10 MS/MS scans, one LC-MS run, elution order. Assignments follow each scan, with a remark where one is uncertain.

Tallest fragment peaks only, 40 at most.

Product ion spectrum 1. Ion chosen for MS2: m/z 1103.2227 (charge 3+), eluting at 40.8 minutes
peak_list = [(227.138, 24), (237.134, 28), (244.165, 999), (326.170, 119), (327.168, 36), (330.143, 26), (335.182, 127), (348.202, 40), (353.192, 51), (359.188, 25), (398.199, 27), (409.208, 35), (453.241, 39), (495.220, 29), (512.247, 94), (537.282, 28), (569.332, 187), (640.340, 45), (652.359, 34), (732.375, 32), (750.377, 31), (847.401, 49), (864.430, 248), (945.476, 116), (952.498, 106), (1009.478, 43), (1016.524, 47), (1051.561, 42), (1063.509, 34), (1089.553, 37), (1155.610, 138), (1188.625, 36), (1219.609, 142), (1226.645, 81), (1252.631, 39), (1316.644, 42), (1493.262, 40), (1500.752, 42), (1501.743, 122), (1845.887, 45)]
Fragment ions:
ion	m/z
y2 +PK	244.165
y3 +D	359.188
y5 +PL	569.332
y9	1016.524
y11 +HV	1252.631
b3 +HSK	353.192
b7	750.377
b8 +N	864.430
b10 +PQ	1089.553
b18	1845.887
y2-NH3	227.138
b3-H2O	335.182
b7-H2O	732.375
b8-NH3	847.401
int(HV)	237.134
int(PLD)	326.170
int(PTQ)	327.168
int(SNQ)	330.143
int(PIH)	348.202
int(PQGGI)	453.241
int(PTQAN)	512.247
Potential peptides:
#1 HSKPTQANPQGGISNQEAPIHVSNVM(ox)PLDPK (confidence 90%)
Elemental formula: C141H227N43O47S; Intensity explained: 66%; Bond coverage: 10 of 30

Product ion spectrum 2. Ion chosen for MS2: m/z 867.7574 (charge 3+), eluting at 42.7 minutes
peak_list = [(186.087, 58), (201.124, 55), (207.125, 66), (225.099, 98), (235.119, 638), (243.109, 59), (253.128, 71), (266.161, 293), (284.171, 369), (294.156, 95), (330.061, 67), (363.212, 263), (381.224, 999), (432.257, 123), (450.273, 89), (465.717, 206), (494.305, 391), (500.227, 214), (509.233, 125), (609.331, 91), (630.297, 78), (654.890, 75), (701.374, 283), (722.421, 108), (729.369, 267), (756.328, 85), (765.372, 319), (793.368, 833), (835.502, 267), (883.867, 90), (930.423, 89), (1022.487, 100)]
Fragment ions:
ion	m/z
y2 +HK	284.171
y3 +P	381.224
y4 +L	494.305
y5 +D	609.331
y6 +L	722.421
y7 +I	835.502
b7	793.368
b8 +H	930.423
b8^2	465.717
b9^2 +S	509.233
y2-H2O	266.161
y3-H2O	363.212
b6-CH4SO	630.297
b7-CH4SO	729.369
b9-H2O^2	500.227
a7	765.372
int(TV)	201.124
int(PH-CO)	207.125
int(HS)	225.099
int(PH)	235.119
Potential peptides:
#1 RGMM(ox)TTVHSYTNDQQILDLPHK (confidence 45%)
#2 RGM(ox)MTTVHSYTNDQQILDLPHK (confidence 40%)

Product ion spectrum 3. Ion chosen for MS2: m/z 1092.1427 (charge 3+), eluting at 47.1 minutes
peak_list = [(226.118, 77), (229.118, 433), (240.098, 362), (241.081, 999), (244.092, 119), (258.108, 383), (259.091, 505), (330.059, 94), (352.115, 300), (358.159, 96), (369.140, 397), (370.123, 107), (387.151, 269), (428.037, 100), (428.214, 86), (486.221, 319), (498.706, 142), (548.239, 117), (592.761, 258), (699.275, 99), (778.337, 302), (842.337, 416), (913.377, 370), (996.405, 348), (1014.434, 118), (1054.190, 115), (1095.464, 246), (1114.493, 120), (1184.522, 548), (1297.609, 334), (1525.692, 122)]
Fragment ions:
ion	m/z
b7	842.337
b8 +A	913.377
b9 +T	1014.434
b11 +VA	1184.522
b11^2	592.761
b12 +L	1297.609
b14 +VE	1525.692
y2-H2O	229.118
y3-H2O	358.159
y4-H2O	486.221
b7-CH4SO	778.337
b9-H2O	996.405
b9-H2O^2	498.706
b10-H2O	1095.464
b10-H2O^2	548.239
int(EQ-H2O)	240.098
int(EE-H2O)	241.081
int(NE)	244.092
int(EQ)	258.108
int(EE)	259.091
int(EEQ-H2O)	369.140
int(EEQ)	387.151
Potential peptides:
#1 M(ox)AEEEHVATVALVEKNEEDENEEEQEEV (confidence 60%)
#2 something unlisted (confidence 40%)

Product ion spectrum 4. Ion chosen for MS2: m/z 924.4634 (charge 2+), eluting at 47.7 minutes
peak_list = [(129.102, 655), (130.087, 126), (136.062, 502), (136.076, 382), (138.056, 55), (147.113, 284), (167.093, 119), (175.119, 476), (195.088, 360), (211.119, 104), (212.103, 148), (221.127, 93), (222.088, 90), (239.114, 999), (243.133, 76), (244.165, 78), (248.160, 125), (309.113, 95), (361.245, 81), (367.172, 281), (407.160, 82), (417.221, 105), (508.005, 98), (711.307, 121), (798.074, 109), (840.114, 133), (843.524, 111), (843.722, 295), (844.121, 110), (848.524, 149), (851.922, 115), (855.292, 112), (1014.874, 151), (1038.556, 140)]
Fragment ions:
ion	m/z
y1 +K	147.113
y2 +T	248.160
y3 +L	361.245
y9	1038.556
b2 +TH	239.114
b3 +Q	367.172
b6 +SQE	711.307
y1-H2O	129.102
y1-NH3	130.087
a2	211.119
Y immonium	136.076
Potential peptides:
#1 THQSQEVISAYQDLTK (confidence 90%)
Elemental formula: C79H126N22O29; Intensity explained: 47%; Bond coverage: 7 of 15

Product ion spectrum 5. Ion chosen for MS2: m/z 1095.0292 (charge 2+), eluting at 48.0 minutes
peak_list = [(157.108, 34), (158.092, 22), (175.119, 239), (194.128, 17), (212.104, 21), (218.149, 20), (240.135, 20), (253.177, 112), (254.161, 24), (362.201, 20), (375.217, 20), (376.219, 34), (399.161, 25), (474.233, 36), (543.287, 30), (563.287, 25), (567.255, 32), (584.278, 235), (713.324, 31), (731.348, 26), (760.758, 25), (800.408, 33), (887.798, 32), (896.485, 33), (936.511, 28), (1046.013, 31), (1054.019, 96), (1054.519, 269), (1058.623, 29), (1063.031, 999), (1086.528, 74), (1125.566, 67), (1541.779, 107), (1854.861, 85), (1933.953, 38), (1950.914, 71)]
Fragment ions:
ion	m/z
y1 +R	175.119
b2 +RP	254.161
b5 +NTD	584.278
b6 +E	713.324
b10	1125.566
b10^2	563.287
y1-H2O	157.108
y1-NH3	158.092
y4-CH4SO	474.233
y14-CH4SO	1541.779
b5-NH3	567.255
precursor-CH4SO^2	1063.031
precursor-NH3^2	1086.528
Potential peptides:
#1 RPNTDELGLEQVGIEM(ox)TDR (confidence 90%)
Elemental formula: C89H149N27O35S; Intensity explained: 63%; Bond coverage: 5 of 18

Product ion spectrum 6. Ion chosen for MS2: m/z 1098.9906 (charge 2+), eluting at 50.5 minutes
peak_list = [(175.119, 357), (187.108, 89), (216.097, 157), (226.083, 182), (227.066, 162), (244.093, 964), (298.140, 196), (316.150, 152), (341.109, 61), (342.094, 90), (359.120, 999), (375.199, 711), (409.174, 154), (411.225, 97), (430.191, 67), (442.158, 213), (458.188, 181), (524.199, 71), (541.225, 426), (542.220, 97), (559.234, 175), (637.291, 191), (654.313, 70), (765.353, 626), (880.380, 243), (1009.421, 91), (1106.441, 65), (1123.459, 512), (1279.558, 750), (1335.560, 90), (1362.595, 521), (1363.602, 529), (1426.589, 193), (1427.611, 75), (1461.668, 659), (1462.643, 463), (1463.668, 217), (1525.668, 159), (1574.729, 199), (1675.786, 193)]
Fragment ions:
ion	m/z
y1 +R	175.119
y3 +AE	375.199
y5 +FD	637.291
y6 +Q	765.353
y7 +D	880.380
y8 +E	1009.421
y9 +N	1123.459
y11 +GV	1279.558
y12 +M(ox)	1426.589
y13 +V	1525.668
b2 +NE	244.093
b3 +D	359.120
b4 +V	458.188
b5 +T	559.234
y9-NH3	1106.441
y12-CH4SO	1362.595
y13-CH4SO	1461.668
y15-CH4SO	1675.786
b2-H2O	226.083
b2-NH3	227.066
b3-H2O	341.109
b3-NH3	342.094
b5-H2O	541.225
b6-H2O	654.313
a2	216.097
a4	430.191
int(DVT-H2O)	298.140
int(DVT)	316.150
y12-CH4SO 13C	1363.602
Potential peptides:
#1 NEDVTIVM(ox)GVNEDQFDAER (confidence 99%)
Elemental formula: C90H141N25O37S; Intensity explained: 85%; Bond coverage: 14 of 18

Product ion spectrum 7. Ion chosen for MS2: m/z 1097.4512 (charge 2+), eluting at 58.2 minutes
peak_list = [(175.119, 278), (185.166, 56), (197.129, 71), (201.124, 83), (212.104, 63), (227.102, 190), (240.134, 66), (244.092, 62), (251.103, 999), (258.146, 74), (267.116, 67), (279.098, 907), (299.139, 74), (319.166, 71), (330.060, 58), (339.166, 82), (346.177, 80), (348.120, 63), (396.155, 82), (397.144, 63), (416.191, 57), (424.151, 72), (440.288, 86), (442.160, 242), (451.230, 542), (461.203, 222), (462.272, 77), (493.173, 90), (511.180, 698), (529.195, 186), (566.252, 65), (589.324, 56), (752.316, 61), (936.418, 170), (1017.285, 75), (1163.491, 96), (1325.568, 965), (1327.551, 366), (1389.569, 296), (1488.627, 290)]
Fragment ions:
ion	m/z
y1 +R	175.119
y3 +FE	451.230
y4 +D	566.252
y11	1389.569
b2 +DY	279.098
b3 +Y	442.160
b4 +S	529.195
y11-CH4SO	1325.568
y12-CH4SO	1488.627
b3-H2O	424.151
b4-H2O	511.180
a2	251.103
int(SI)	201.124
int(PE)	227.102
Potential peptides:
#1 DYYSIYPEYGTM(ox)EDFER (confidence 90%)
Elemental formula: C99H132N20O35S; Intensity explained: 71%; Bond coverage: 7 of 16

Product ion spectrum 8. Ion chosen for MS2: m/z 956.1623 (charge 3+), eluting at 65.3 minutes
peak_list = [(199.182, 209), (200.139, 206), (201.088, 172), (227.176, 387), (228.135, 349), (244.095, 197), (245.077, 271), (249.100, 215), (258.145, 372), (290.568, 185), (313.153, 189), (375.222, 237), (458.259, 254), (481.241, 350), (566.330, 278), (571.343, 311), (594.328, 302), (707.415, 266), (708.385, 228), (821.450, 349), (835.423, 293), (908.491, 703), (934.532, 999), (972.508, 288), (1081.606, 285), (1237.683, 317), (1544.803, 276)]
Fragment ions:
ion	m/z
y3 +VEK	375.222
y7	835.423
b2 +IL	227.176
b5 +TEH	594.328
b6 +L	707.415
b7 +N	821.450
b8 +I	934.532
b9 +F	1081.606
b11 +VG	1237.683
y2-H2O	258.145
y4-CH4SO	458.259
y5-CH4SO	571.343
a2	199.182
a5	566.330
int(LN-CO)	200.139
int(EA)	201.088
int(LN)	228.135
int(DE)	245.077
int(LTEH)	481.241
Potential peptides:
#1 ILTEHLNIFVGLTDEAQHAEIM(ox)VEK (confidence 90%)
Elemental formula: C127H204N32O41S; Intensity explained: 73%; Bond coverage: 9 of 24

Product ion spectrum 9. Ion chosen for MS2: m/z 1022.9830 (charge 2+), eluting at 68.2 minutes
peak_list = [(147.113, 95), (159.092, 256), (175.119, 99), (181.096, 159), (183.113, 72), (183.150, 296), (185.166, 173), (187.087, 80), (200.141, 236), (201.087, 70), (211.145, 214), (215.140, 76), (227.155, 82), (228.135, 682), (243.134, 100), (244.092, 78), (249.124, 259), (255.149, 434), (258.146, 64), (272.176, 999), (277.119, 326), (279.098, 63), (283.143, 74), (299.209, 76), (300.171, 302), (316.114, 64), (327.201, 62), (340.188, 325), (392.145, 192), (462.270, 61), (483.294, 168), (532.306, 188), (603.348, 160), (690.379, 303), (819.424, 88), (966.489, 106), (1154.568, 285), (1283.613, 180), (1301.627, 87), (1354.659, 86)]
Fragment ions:
ion	m/z
y1 +K	147.113
y5	532.306
y6 +A	603.348
y7 +S	690.379
y8 +E	819.424
y9 +F	966.489
y11 +ST	1154.568
y12 +E	1283.613
y13 +A	1354.659
b2 +WI	300.171
a2	272.176
int(EDA)	316.114
int(FED)	392.145
W immonium	159.092
Potential peptides:
#1 WIFEDAESTFESAGTNIK (confidence 99%)
Elemental formula: C92H133N21O32; Intensity explained: 43%; Bond coverage: 10 of 17

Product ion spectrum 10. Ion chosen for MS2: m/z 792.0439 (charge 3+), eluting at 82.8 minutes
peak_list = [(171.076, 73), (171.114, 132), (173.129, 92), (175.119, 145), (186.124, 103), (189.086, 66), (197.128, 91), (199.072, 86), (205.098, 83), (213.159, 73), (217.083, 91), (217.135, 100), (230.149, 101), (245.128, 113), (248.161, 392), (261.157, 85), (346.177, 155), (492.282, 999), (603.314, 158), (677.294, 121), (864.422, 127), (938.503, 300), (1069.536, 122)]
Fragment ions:
ion	m/z
y2 +TK	248.161
y4 +PF	492.282
y8	938.503
y9 +M	1069.536
b2 +GI	171.114
y5-H2O	603.314
a3	230.149
int(SE-CO)	189.086
int(SE-H2O)	199.072
int(GF)	205.098
int(IV)	213.159
int(SE)	217.083
int(PF-CO)	217.135
int(PF)	245.128
int(PFT)	346.177
Potential peptides:
#1 GISEEEATEM(ox)IVMGFIEPFTK (confidence 85%)
#2 something unlisted (confidence 15%)
Elemental formula: C105H164N22O36S2; Intensity explained: 78%; Bond coverage: 5 of 20

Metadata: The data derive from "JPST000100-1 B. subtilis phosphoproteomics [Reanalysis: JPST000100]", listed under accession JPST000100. The sample under study is from Bacillus subtilis. Sample details: extract: phosphopeptide enrichment. Proteolysis was carried out with trypsin. Mass spectrometer used: TripleTOF 5600.